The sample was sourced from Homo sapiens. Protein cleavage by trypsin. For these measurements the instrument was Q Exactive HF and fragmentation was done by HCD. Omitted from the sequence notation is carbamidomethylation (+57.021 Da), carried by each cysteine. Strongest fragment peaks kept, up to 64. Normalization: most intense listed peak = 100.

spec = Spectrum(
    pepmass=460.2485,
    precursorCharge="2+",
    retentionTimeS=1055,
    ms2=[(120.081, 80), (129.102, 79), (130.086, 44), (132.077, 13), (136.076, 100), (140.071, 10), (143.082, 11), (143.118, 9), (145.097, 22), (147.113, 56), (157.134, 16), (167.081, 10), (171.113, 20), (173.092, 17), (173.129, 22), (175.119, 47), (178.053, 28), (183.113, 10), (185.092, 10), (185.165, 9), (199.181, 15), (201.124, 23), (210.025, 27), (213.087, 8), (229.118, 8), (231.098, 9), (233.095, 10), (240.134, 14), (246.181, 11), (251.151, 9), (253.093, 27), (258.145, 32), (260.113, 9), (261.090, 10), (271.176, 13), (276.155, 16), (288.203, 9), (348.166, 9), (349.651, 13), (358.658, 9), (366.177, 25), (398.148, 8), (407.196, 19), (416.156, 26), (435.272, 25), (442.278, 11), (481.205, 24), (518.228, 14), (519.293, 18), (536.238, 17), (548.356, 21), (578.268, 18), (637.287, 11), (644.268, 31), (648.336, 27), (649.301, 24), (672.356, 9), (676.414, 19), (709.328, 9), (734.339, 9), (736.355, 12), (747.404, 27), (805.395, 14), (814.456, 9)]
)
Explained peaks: y1 147.113; y2 246.181; y4 519.293; y5 648.336; y6 747.404; b2 173.092; y1-H2O 129.102; y1-NH3 130.086; a2 145.097
Assignment: ATVESWVK (99%)
Modified residues: none
Elemental formula: C42H66N10O13
Monoisotopic mass: 918.4811 Da
Error: +1.5 ppm
Intensity explained: 23%
Cleavages seen: 5 of 7
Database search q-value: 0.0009
Protein's organism: Homo sapiens
Observed mass: 918.482 Da
Apparently also in the isolation window: YDHLDPTEMEK (3+, m/z 459.87): y2 276.155; y3 407.196; b3 416.156; y4 536.238; y5 637.287; b5 644.268; y6 734.339